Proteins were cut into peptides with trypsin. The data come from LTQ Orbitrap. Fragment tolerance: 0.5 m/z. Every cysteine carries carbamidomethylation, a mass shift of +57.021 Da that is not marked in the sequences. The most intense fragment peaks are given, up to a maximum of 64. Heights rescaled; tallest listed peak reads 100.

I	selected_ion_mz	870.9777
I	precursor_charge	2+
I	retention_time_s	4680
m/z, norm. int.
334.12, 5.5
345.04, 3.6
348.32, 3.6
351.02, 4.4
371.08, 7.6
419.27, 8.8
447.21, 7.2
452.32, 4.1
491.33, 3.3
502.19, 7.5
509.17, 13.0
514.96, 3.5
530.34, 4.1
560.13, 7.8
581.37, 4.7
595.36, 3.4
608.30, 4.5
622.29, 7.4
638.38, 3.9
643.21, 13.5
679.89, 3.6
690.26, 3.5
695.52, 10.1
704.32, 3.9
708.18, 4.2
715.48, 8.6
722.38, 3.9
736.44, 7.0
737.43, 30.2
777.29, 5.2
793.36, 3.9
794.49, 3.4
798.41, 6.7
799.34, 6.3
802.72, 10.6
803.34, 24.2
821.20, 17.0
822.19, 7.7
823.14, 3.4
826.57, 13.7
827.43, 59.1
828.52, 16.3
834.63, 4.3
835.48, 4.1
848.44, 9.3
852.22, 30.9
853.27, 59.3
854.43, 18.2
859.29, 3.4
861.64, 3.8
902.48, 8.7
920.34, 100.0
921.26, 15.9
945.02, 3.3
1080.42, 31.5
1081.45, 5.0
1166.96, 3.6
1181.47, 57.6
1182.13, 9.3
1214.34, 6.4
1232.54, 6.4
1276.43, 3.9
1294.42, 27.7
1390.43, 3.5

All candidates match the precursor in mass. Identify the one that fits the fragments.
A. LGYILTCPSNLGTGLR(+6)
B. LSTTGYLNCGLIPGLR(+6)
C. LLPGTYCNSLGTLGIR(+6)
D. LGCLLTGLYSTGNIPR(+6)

Select A (LGYILTCPSNLGTGLR(+6)).

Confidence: 99%
Annotation: 351.02 is y3, 447.21 is b4, 509.17 is y5, 560.13 is b5, 622.29 is y6, 643.21 is b6-18, 704.32 is y13^2+, 793.36 is a7, 803.34 is b7-18, 821.20 is b7, 822.19 is b7 M+1, 920.34 is y9, 921.26 is y9 M+1, 1080.42 is y10, 1081.45 is y10 M+1, 1181.47 is y11, 1232.54 is b11, 1276.43 is y12-18, 1294.42 is y12